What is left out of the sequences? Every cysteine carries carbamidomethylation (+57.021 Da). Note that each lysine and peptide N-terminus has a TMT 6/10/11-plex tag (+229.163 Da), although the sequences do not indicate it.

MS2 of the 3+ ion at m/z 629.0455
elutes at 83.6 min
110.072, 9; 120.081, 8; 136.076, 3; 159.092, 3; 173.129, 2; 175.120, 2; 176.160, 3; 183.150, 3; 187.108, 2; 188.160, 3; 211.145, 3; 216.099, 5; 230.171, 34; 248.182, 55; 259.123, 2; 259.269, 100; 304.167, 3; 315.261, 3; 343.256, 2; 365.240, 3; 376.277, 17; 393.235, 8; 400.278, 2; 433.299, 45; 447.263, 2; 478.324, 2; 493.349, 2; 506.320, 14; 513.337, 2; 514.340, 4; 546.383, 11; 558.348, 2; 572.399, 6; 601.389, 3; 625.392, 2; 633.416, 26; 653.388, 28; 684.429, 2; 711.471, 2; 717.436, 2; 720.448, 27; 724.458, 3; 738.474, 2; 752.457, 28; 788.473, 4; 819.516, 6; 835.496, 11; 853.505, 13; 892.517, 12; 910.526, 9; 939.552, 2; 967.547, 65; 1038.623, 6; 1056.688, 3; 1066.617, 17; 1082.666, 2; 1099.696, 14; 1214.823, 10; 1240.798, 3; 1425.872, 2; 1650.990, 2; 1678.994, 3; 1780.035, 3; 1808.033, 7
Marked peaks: 120.081 (immonium F) | 136.076 (immonium Y) | 187.108 (VS internal) | 216.099 (TGG internal) | 230.171 (intact tag) | 365.240 (a1) | 376.277 (y1) | 393.235 (b1) | 433.299 (y2) | 478.324 (a2) | 506.320 (b2) | 546.383 (y3) | 625.392 (a3) | 633.416 (y4) | 653.388 (b3) | 720.448 (y5) | 724.458 (a4) | 752.457 (b4) | 819.516 (y6) | 835.496 (b5-H2O) | 853.505 (b5) | 892.517 (b6-H2O) | 910.526 (b6) | 939.552 (a7) | 967.547 (b7) | 1038.623 (a8) | 1066.617 (b8)
Top hit: YIFVTGGVVSSLGK
Confidence in the match: 0.99
Mods: only the fixed ones | Formula: C83[13C]8H147N17[15N]2O23 | Monoisotopic mass: 1884.1126 Da | Precursor error: +1.1 ppm | Explained intensity: 59% | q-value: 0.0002 | Taxon: Bacillus subtilis

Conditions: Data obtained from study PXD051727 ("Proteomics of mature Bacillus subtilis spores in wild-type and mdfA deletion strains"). The sample originates from Bacillus subtilis PY79. Peptides were generated by digestion with trypsin. Recorded on Orbitrap Fusion.